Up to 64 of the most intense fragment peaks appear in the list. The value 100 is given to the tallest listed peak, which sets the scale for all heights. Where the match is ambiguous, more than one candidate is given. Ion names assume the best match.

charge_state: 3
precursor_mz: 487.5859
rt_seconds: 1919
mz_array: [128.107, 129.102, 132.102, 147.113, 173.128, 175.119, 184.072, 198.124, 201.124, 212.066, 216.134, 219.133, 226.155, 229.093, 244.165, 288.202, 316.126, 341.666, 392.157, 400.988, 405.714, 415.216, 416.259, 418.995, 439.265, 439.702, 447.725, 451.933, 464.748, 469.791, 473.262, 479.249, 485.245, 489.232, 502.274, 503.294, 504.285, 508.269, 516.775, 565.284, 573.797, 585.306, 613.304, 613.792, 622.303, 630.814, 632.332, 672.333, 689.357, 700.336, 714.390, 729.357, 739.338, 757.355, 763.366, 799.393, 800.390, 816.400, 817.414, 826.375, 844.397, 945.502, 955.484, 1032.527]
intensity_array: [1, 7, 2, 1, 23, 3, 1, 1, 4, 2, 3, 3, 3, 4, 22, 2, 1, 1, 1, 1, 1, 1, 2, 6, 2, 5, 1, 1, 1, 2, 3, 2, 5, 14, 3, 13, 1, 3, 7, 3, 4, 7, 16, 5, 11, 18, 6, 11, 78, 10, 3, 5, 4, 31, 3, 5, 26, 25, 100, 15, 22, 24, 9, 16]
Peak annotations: 175.119: y_1 +R, 288.202: y_2 +L, 416.259: y_3 +Q, 503.294: y_4 +S, 632.332: y_5 +E, 689.357: y_6 +G, 817.414: y_7 +Q, 945.502: y_8 +K, 473.262: y_8(2+), 1032.527: y_9 +S, 516.775: y_9(2+), 573.797: y_10(2+) +N, 630.814: y_11(2+) +N, 201.124: b_2 +SI, 415.216: b_8(2+), 672.333: y_6-NH3, 799.393: y_7-H2O, 800.390: y_7-NH3, 464.748: y_8-NH3(2+), 508.269: y_9-NH3(2+), 565.284: y_10-NH3(2+), 622.303: y_11-NH3(2+), 173.128: a_2, 198.124: int. SK-H2O, 216.134: int. SK, 229.093: int. NN, 316.126: int. NNS
Suggested sequence: SINNSKQGESQLR
Posterior probability: 0.99
Other contenders: none
PTMs: none | Molecular formula: C58H101N21O23 | Theoretical neutral mass: 1459.7379 Da | Mass error: -1.4 ppm | Share of listed intensity explained: 61% | Bond coverage: 11 of 12 | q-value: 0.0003 | Source protein: Titin (Ttn, A2ASS6) | Position in protein: 16544-16556 | Organism: Mus musculus

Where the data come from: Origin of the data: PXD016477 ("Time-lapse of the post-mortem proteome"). The sample under study is from Mus musculus. Recorded for this sample: strain: CBB6F1; material: mandible (dentary); genotype: wild type; treatment: post-mortem at 21 °C; time: 24 h post-mortem. The enzyme used for digestion was trypsin. MS used: Q Exactive.